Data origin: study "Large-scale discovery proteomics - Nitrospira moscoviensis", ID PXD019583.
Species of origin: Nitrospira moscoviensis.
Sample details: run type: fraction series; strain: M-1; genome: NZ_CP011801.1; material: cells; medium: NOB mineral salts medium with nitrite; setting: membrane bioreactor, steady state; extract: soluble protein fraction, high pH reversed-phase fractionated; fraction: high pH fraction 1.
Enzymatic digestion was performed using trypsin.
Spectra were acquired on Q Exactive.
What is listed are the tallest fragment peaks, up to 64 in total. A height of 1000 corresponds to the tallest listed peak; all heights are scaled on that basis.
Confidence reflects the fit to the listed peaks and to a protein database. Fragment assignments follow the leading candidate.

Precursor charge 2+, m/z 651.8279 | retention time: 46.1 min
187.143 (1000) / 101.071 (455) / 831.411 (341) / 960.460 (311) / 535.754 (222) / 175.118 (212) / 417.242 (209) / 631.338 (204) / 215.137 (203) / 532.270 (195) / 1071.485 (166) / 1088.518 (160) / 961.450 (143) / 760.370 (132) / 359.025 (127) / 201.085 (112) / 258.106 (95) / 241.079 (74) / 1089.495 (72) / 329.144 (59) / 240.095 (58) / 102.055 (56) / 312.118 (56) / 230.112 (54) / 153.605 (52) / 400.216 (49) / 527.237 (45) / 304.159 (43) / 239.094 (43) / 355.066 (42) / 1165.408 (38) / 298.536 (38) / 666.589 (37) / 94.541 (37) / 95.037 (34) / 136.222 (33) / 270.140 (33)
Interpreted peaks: [(175.12, "y1+ +R"), (304.16, "y2+ +E"), (417.24, "y3+ +L"), (532.27, "y4+ +D"), (631.34, "y5+ +V"), (760.37, "y6+ +E"), (831.41, "y7+ +A"), (960.46, "y8+ +E"), (1088.52, "y9+ +Q"), (215.14, "b2+ +TL"), (400.22, "y3-NH3+"), (1071.49, "y9-NH3+"), (535.75, "y9-H2O++"), (187.14, "a2+"), (201.09, "internal-EA"), (230.11, "internal-QE-CO"), (240.10, "internal-QE-H2O"), (258.11, "internal-QE"), (329.14, "internal-QEA"), (101.07, "imm(Q)"), (102.06, "imm(E)")]
Top candidate: TLQEAEVDLER (confident)
PTMs: none
Calculated mass: 1301.6463 Da
Precursor error: -3.9 ppm
Protein match: Lipopolysaccharide assembly protein A domain-containing protein (NITMOv2_4473, A0A0K2GJP5)
Location: 77-87
Neutral mass: 1301.641 Da